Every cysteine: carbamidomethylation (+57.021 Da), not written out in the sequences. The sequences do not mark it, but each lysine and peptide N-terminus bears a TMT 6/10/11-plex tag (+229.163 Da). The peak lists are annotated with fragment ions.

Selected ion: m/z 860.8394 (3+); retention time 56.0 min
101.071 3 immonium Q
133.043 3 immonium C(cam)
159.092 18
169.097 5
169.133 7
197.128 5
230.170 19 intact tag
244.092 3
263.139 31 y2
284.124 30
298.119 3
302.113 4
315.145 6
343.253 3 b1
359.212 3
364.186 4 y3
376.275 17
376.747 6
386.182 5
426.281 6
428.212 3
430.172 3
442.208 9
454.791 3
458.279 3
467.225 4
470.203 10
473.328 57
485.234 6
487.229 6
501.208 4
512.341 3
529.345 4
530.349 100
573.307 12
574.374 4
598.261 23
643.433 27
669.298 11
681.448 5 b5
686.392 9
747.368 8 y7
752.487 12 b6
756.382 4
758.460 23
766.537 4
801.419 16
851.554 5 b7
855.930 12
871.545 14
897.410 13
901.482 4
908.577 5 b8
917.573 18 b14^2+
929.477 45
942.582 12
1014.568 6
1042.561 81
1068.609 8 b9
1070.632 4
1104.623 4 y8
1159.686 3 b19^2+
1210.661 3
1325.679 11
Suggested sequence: IGPALAVGCPVVIKPASQTPF
Estimated probability: 0.90
PTMs: only the fixed ones
Chemical formula: C114[13C]8H200N26[15N]2O30S
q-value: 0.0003
Observed mass: 2579.496 Da
Specificity: one end was not made by the enzyme

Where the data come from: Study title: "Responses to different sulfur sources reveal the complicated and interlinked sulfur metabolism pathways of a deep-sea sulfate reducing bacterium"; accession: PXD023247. The sample under study is from Oceanidesulfovibrio marinus. Recorded for this sample: run type: fraction series; strain: CS1; material: cells. The sample was digested using trypsin. Instrument: Q Exactive Plus, HCD.